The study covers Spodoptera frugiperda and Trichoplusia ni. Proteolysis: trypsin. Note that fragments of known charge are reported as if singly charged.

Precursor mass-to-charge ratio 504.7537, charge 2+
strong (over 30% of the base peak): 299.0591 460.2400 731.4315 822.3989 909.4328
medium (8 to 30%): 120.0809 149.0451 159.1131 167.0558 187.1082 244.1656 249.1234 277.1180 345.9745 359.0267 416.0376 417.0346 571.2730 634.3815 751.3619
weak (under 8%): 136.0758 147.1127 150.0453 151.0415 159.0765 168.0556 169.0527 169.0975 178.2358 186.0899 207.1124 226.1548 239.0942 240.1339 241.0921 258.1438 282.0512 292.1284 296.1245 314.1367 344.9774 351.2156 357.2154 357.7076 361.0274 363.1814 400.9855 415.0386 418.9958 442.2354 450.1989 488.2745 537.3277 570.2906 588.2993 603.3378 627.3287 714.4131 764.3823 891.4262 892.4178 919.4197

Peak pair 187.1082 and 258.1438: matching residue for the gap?
The gap comes to 71.0356. The residue that fits is alanine (A), residue mass 71.0371.

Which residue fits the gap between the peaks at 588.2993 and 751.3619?
The peaks are 163.0626 apart, matching tyrosine (Y) with residue mass 163.0633.

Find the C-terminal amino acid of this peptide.
Lysine, i.e. K.

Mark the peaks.
y1	147.1127
y4	460.2400
y5	588.2993
y6	751.3619
y7	822.3989
y8	909.4328
b2	187.1082
b3	258.1438
y5-18	570.2906
y5-17	571.2730
y8-18	891.4262
b2-18	169.0975
b3-18	240.1339
a2	159.1131
internal PSE-18	296.1245
internal PSE	314.1367
internal SAYQ	450.1989
Y immonium	136.0758

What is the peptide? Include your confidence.
VSAYQPSEK
Assignment confidence: 99%
Next best: none

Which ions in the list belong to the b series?
b2 and b3.

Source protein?
Serine/threonine-protein kinase RIO1 (LOC113497136, A0A7E5VVH7, Trichoplusia ni), residues 70 to 78.

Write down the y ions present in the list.
y1, y4, y5, y6, y7 and y8.